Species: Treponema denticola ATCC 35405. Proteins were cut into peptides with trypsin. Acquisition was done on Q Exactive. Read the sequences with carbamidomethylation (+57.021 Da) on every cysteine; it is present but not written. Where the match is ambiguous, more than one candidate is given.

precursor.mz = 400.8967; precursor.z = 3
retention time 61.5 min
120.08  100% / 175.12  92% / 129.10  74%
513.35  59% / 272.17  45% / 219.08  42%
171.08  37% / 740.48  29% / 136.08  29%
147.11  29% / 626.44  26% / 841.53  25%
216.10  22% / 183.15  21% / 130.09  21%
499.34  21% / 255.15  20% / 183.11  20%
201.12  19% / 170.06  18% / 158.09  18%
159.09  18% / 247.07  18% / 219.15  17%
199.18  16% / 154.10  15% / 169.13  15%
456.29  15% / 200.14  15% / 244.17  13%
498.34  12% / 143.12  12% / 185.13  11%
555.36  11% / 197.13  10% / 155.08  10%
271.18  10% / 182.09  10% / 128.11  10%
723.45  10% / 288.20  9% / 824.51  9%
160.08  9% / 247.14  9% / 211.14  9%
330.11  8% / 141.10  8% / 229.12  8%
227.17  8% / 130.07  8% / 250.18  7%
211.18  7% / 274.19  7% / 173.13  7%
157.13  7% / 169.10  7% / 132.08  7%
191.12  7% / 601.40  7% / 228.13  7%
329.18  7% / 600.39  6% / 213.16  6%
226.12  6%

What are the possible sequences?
{"LDMTNILKPR": 0.99}

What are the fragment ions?
y1-NH3	158.09
y1	175.12
a2	201.12
b2	229.12
y2-NH3	255.15
y2	272.17
internal TNI	329.18
y4	513.35
y5	626.44
y6-NH3	723.45
y6	740.48
y7-NH3	824.51
y7	841.53

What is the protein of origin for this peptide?
Dihydrofolate synthase/folylpolyglutamate synthase (TDE_1084, Q73NR8), residues 155 to 164.

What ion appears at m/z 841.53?
The peak at m/z 841.53 comes from y7, that is, the last 7 residues (TNILKPR), charge 1+.

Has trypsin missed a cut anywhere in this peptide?
None were missed.